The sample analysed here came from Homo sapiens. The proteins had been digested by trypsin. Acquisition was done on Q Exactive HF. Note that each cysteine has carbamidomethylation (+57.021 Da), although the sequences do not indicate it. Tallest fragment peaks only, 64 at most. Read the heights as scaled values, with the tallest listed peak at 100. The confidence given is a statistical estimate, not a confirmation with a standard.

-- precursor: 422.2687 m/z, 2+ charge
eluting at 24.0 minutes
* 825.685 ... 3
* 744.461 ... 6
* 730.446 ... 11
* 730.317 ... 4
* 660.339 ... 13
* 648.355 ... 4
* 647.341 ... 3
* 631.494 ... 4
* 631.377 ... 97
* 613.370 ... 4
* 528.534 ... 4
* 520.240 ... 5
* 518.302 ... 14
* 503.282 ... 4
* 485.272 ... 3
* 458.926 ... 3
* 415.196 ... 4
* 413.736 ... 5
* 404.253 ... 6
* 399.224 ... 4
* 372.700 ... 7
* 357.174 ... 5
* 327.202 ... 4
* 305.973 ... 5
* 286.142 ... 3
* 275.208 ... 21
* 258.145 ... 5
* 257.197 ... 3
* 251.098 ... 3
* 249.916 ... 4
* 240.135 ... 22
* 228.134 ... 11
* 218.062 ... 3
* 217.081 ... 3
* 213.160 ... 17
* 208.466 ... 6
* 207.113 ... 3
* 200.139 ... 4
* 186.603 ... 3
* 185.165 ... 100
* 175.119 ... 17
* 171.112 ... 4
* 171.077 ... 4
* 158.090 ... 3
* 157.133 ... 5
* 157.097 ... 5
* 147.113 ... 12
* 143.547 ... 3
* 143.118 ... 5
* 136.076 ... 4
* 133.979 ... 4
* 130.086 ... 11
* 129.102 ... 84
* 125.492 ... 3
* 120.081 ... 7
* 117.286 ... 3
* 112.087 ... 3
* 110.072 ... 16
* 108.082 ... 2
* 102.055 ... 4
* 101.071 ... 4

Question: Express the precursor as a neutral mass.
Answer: 842.523 Da; that is (m/z − 1.00728) times 2.

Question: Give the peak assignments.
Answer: 147.113 y1 +K, 275.208 y2 +K, 404.253 y3 +E, 631.377 y6 +GGL, 744.461 y7 +I, 213.160 b2 +VI, 327.202 b4 +GG, 129.102 y1-H2O, 130.086 y1-NH3, 257.197 y2-H2O, 613.370 y6-H2O, 185.165 a2, 143.118 IG-CO internal, 171.112 IG internal, 228.134 IGG internal, 240.135 EK-H2O internal, 258.145 EK internal, 357.174 GGLE internal, 102.055 immonium E

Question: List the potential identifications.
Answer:
* VIGGLEKK | fairly high

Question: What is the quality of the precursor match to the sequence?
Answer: Since the calculated m/z is 422.2686, the error works out to +0.3 ppm.

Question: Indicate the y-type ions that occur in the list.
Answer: y1, y2, y3, y6 and y7.

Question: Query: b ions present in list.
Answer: b2 and b4.